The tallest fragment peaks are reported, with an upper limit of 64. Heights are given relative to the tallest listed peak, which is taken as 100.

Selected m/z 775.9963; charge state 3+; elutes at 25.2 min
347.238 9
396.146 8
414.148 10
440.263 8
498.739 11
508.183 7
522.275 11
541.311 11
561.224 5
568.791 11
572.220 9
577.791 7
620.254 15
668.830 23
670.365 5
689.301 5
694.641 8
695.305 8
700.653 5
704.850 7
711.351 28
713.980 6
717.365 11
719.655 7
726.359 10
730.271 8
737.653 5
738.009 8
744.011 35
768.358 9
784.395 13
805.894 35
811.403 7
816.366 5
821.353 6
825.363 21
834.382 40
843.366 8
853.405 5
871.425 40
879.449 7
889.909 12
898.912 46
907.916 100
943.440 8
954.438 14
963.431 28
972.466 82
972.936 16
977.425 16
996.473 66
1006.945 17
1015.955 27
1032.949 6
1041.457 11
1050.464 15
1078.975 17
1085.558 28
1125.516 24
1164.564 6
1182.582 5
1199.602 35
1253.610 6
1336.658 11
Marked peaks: y_5 541.311, y_7 784.395, y_8 871.425, y_9 972.466, y_10 1085.558, y_11 1199.602, y_12 1336.658, y_12++ 668.830, y_15++ 834.382, y_16++ 907.916, y_18++ 1015.955, y_11-NH3 1182.582, y_14-NH3++ 768.358, y_16-H2O++ 898.912, y_17-H2O++ 963.431, y_18-H2O++ 1006.945, y_19-H3PO4++ 1050.464, y_20-H3PO4++ 1078.975, b_6-H3PO4 561.224, b_11-H3PO4++ 572.220
First choice: AGS(ph)SEFDSEHNLTSNEGHSLK
ID confidence: low, 50%
Close rivals: AGSS(ph)EFDSEHNLTSNEGHSLK (very low, 30%); AGSSEFDS(ph)EHNLTSNEGHSLK (very low, 5%)
Positional isomers that this scan does not fully resolve.
Species: Homo sapiens

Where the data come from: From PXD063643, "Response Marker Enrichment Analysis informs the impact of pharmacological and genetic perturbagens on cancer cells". The sample derives from Homo sapiens. The sample: strain: P31/FUJ; material: acute myeloid leukaemia cell line cells; health: acute myeloid leukaemia; treatment: cytarabine; dose: 2 µM; time: 2 h; extract: phosphopeptide enrichment (TiO2). enzyme=trypsin. The instrument was Q Exactive.